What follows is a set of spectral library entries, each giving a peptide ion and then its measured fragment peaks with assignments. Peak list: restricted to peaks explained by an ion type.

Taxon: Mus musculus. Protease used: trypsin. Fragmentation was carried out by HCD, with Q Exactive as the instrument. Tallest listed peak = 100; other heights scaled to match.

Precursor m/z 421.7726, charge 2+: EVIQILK
    72.081:17.9 <V immonium>
    84.045:8.8 <E-H2O immonium>
    84.081:9.0 <K-NH3 immonium>
    86.097:100.0 <L/I immonium>
    101.071:8.8 <Q immonium>
    102.055:7.4 <a(1)>
    129.102:11.8 <y(1)-H2O>
    130.086:11.6 <y(1)-NH3>
    147.113:28.9 <y(1)>
    199.181:3.0 <int. IL-CO>
    201.124:23.2 <a(2)>
    211.108:5.0 <b(2)-H2O>
    214.156:3.4 <int. IQ-CO>
    227.176:1.7 <int. IL>
    229.118:3.0 <b(2)>
    242.150:17.5 <int. IQ>
    242.188:2.3 <y(2)-H2O>
    260.197:15.5 <y(2)>
    299.204:1.3 <y(5)-NH3 2+>
    307.715:5.9 <y(5) 2+>
    324.192:4.9 <b(3)-H2O>
    341.218:2.7 <int. VIQ>
    355.235:7.3 <int. IQI>
    373.282:10.9 <y(3)>
    452.250:4.5 <b(4)-H2O>
    468.320:1.2 <int. IQIL>
    483.330:4.4 <y(4)-H2O>
    484.314:11.3 <y(4)-NH3>
    501.340:14.9 <y(4)>
    565.332:1.2 <b(5)-H2O>
    614.424:16.1 <y(5)>
Confidence: 90%
Close rivals: EVLQILK (5%)

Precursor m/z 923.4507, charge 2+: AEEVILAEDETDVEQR
    175.119:47.0 <y(1)>
    201.087:49.7 <b(2)>
    330.130:62.4 <b(3)>
    429.199:58.9 <b(4)>
    432.223:20.0 <y(3)>
    542.280:32.2 <b(5)>
    747.370:29.8 <y(6)>
    876.407:25.9 <y(7)>
    914.438:18.7 <parent-H2O 2+>
    991.435:35.4 <y(8)>
    1120.475:52.2 <y(9)>
    1191.506:100.0 <y(10)>
    1304.597:82.6 <y(11)>
    1417.685:33.8 <y(12)>
Confidence: 99%